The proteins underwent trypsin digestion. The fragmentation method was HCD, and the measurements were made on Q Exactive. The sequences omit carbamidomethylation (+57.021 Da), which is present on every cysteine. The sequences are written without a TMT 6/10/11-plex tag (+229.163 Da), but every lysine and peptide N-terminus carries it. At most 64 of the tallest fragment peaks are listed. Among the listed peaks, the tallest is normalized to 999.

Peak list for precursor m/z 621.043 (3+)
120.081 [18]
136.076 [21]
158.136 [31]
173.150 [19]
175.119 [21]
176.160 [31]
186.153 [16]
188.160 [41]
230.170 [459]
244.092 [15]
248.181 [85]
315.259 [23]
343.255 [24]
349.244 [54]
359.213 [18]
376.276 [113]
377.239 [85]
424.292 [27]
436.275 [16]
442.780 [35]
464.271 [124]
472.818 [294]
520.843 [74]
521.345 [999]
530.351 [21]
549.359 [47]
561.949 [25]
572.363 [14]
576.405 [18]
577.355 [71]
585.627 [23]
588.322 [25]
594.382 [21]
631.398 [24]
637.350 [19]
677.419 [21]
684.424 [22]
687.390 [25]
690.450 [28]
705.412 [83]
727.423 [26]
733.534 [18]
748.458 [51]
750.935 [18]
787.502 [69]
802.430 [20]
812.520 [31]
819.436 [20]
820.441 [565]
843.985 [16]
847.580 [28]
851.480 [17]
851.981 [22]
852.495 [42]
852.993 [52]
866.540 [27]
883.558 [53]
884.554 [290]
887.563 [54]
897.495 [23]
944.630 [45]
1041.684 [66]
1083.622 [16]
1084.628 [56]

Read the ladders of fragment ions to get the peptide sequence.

A precursor at m/z 621.043 with charge 3+ means a neutral mass of 1860.107 Da.

y series read C-terminus first; origin at water plus a proton (19.018):
y1 376.276: +357.258 = K(+229.16)
y2 733.534: +357.258 = K(+229.16)
y3 847.580: +114.046 = N
y4 944.630: +97.050 = P
y5 1041.684: +97.054 = P
Whole peptide (MH+) minus the last y ion: 819.43 = an open gap

b ions: N-terminus first, starting mass one proton (1.007):
b1 377.239: +376.232 = F with the terminal +229.16
b2 464.271: +87.032 = S
b3 577.355: +113.084 = L/I
b4 705.412: +128.057 = Q
b5 820.441: +115.029 = D

Matched to FSLQDPPNKK, 1860.108 Da calc. Telling L from I takes more than these masses.

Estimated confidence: near certain
Fragment matches: {"120.081": "imm. F", "230.170": "whole tag", "244.092": "int QD", "349.244": "a1", "376.276": "y1", "377.239": "b1", "424.292": "y3^2", "436.275": "a2", "464.271": "b2", "472.818": "y4^2", "521.345": "y5^2", "549.359": "a3", "577.355": "b3", "677.419": "a4", "705.412": "b4", "733.534": "y2", "802.430": "b5-H2O", "820.441": "b5", "847.580": "y3", "944.630": "y4", "1041.684": "y5"}